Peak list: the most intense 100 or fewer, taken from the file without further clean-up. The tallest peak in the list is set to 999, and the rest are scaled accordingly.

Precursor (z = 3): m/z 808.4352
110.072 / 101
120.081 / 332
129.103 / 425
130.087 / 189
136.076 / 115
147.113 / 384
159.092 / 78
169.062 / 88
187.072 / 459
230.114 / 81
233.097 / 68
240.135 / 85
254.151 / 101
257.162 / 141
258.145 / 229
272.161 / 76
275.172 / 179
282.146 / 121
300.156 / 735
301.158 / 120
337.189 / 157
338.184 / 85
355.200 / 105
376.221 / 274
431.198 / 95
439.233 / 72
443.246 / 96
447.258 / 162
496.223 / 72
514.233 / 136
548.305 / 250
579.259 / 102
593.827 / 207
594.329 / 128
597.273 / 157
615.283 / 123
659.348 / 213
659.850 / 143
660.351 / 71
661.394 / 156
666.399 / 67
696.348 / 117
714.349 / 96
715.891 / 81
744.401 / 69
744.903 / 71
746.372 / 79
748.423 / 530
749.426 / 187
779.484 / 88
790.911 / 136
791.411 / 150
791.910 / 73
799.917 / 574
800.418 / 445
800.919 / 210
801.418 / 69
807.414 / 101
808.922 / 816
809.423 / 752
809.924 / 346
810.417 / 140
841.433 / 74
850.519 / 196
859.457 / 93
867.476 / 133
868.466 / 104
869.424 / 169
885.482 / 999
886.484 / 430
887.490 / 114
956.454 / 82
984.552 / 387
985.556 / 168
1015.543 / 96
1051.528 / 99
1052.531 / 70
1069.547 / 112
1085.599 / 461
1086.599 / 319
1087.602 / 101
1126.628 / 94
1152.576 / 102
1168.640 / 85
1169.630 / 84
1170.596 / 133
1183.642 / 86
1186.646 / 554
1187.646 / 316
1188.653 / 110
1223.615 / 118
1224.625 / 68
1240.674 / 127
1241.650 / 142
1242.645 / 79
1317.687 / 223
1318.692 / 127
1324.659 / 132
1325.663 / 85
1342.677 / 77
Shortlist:
  RPEVIAIAFENPAGVLADEINGK (90%)
Mods: none
Molecular formula: C108H175N29O34
Monoisotopic mass: 2422.2856 Da
Error: -0.8 ppm
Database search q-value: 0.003
Order not shown by the fragments: R1-A6, F9-E10, P12-A13, G14-V15, A17-G22
Explained peaks: [(129.10, "y1-H2O"), (147.11, "y1"), (120.08, "imm F"), (850.52, "b8"), (130.09, "y1-NH3"), (1240.67, "b11"), (1069.55, "y11-NH3"), (1015.54, "y10"), (1126.63, "b10"), (859.46, "y8"), (779.48, "b7"), (1183.64, "y12"), (746.37, "y7"), (841.43, "y8-H2O"), (666.40, "b6")]

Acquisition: Enzymatic digestion was performed using trypsin. Peptide fragmentation: HCD.